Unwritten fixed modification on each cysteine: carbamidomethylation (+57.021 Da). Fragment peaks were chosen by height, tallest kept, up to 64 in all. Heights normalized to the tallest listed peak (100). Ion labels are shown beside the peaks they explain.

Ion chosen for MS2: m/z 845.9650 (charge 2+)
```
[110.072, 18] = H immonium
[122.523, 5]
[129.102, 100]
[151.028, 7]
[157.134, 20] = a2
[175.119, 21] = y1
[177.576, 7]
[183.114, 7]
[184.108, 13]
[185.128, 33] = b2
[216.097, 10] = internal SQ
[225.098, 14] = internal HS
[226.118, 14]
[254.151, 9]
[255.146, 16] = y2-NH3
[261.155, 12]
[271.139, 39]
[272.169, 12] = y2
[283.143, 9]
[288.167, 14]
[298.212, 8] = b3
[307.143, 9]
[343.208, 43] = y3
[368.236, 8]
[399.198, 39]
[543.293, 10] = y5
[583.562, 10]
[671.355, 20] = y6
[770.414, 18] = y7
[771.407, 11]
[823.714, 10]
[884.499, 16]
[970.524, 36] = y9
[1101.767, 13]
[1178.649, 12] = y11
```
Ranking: {"LALSQAHSLVQAEAPR": "near certain"}
Modifications: none
Monoisotopic mass: 1689.9162 Da
Mass error: -0.5 ppm
Intensity explained: 45%
Backbone bonds with an ion: 10 of 15
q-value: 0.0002
Protein: Mitochondrial import inner membrane translocase subunit Tim29 (TIMM29, Q9BSF4)
Protein's organism: Homo sapiens
Observed mass: 1689.915 Da

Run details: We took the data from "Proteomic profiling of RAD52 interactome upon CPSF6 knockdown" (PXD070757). The sample analysed here came from Homo sapiens. The proteins underwent trypsin digestion. Run on Q Exactive, fragmented with HCD.